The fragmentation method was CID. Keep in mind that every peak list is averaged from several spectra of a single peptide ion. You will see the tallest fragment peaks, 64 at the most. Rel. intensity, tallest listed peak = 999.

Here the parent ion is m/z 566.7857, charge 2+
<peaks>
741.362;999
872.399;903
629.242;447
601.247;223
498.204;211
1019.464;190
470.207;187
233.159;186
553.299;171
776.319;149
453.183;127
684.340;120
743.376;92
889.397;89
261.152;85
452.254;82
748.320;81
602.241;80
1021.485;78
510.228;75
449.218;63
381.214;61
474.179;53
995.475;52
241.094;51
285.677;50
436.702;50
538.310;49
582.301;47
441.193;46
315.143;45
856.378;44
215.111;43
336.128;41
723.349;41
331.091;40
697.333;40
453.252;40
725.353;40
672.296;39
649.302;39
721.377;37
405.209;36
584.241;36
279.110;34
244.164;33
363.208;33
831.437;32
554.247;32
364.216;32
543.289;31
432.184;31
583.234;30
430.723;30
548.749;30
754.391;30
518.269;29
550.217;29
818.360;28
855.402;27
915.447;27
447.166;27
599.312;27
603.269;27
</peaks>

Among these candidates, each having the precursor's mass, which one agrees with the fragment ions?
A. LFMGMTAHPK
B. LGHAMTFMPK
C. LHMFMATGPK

Candidate A: LFMGMTAHPK.

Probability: 99%
Annotation: 233.159 [a2], 244.164 [y2], 261.152 [b2], 279.110 [int FM], 336.128 [int FMG], 363.208 [y3-H2O], 381.214 [y3], 436.702 [y8²⁺], 449.218 [b4], 452.254 [y4], 453.252 [y4 iso1], 510.228 [y9²⁺], 553.299 [y5], 684.340 [y6], 723.349 [y7-H2O], 741.362 [y7], 872.399 [y8], 889.397 [b8], 1019.464 [y9]